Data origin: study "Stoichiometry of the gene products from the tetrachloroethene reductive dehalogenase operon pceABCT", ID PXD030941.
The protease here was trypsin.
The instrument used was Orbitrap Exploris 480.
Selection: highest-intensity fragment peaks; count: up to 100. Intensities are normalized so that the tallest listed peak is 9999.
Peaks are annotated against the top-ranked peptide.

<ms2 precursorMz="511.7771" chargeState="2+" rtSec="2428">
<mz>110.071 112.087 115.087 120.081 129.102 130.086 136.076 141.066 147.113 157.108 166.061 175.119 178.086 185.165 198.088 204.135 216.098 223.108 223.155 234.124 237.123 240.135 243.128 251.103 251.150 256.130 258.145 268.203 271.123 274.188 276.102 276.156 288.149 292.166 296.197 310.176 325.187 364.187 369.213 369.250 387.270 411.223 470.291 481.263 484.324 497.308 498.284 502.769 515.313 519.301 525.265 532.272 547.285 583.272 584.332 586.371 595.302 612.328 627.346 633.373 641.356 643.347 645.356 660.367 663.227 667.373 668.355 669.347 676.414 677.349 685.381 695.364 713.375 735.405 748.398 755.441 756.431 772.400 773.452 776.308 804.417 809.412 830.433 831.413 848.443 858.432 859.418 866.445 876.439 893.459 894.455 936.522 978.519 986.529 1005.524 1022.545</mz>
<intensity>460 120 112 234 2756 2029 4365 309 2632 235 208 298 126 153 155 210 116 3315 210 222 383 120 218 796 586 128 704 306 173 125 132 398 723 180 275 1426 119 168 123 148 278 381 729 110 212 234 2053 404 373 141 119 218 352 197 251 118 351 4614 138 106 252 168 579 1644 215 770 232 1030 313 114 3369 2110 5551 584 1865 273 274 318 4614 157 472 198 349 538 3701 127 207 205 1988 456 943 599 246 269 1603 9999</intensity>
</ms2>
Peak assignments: [(147.113, "y1"), (310.176, "y2"), (411.223, "y3"), (525.265, "y4"), (735.405, "y6"), (866.445, "y7"), (288.149, "b2"), (498.284, "b4"), (612.328, "b5"), (713.375, "b6"), (876.439, "b7"), (129.102, "y1-H2O"), (130.086, "y1-NH3"), (292.166, "y2-H2O"), (271.123, "b2-NH3"), (481.263, "b4-NH3"), (595.302, "b5-NH3"), (695.364, "b6-H2O"), (858.432, "b7-H2O"), (859.418, "b7-NH3"), (470.291, "a4"), (584.332, "a5"), (685.381, "a6"), (848.443, "a7"), (502.769, "parent-H2O++"), (1022.545, "parent"), (198.088, "NT-H2O internal"), (216.098, "NT internal"), (325.187, "PLN internal"), (112.087, "imm(R-NH3)"), (136.076, "imm(Y)")]
Proposed sequence: RMPLNTYK [secure]
Molecular formula: C45H75N13O12S
Monoisotopic mass: 1021.5379 Da
Intensity explained: 62%
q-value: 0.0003